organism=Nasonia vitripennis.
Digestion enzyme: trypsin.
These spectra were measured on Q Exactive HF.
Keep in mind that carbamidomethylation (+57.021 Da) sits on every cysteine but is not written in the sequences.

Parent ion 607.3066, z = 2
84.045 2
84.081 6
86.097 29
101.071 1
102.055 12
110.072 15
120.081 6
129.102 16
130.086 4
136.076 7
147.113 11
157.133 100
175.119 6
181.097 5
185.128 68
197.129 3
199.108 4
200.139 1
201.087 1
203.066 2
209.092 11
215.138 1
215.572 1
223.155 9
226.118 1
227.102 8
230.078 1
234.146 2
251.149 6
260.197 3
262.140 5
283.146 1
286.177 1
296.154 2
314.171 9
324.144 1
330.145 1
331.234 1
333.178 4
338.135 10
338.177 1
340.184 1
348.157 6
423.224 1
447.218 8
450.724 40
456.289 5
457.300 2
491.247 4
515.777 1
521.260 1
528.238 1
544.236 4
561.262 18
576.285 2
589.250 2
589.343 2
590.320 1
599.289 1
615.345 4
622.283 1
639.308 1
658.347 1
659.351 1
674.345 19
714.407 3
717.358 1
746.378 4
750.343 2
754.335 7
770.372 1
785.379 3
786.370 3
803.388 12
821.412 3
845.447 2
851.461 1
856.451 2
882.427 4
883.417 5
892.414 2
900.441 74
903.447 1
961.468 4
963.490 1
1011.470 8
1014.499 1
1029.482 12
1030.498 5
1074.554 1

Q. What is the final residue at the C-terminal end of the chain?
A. Lysine, i.e. K.

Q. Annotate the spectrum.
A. 147.113 y(1), 262.140 y(2), 333.178 y(3), 447.218 y(4), 561.262 y(5), 674.345 y(6), 803.388 y(7), 900.441 y(8), 450.724 y(8)^2+, 1029.482 y(9), 185.128 b(2), 314.171 b(3), 129.102 y(1)-18, 130.086 y(1)-17, 544.236 y(5)-17, 785.379 y(7)-18, 882.427 y(8)-18, 883.417 y(8)-17, 1011.470 y(9)-18, 157.133 a(2), 286.177 a(3), 199.108 EP-28 internal, 209.092 EP-18 internal, 227.102 EP internal, 340.184 IEP internal, 639.308 PELNNA internal, 84.045 immonium E-18, 84.081 immonium K-17, 86.097 immonium L/I, 102.055 immonium E

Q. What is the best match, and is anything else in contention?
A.
  AIEPELNNADK: 0.99

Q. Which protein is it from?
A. Glucose-6-phosphate isomerase (100115189, A0A7M6UW58), residues 527 to 537.